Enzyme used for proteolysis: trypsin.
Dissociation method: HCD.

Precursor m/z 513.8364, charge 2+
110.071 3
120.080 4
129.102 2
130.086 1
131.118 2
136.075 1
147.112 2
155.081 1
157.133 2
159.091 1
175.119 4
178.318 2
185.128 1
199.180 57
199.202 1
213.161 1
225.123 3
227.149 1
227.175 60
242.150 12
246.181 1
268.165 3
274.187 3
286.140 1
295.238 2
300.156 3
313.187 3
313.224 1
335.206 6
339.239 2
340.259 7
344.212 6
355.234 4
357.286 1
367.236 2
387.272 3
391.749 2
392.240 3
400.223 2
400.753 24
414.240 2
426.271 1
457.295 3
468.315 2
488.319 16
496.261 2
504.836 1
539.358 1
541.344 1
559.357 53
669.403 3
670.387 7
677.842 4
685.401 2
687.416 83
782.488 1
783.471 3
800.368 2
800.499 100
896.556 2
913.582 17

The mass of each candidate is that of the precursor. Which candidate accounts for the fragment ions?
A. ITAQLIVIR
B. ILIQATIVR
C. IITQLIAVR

B, i.e. ILIQATIVR. Per candidate, the matched b and y ions number 5 for A, 15 for B and 7 for C.

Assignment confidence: firm
Peak annotations:
  800.499 y7
  687.416 y6
  227.175 b2
  199.180 a2
  559.357 y5
  400.753 y7++
  913.582 y8
  488.319 y4
  242.150 IQ internal
  670.387 y6-NH3
  340.259 b3
  344.212 y6++
  335.206 y6-H2O++
  175.119 y1
  355.234 LIQ internal
  387.272 y3
  274.187 y2
  457.295 y8++
  392.240 y7-NH3++
  313.187 IQA internal
  669.403 y6-H2O
  783.471 y7-NH3
  391.749 y7-H2O++
  468.315 b4
  896.556 y8-NH3
  426.271 LIQA internal
  782.488 y7-H2O
  539.358 b5
  504.836 prec-H2O++
  541.344 y5-H2O
  213.161 IV internal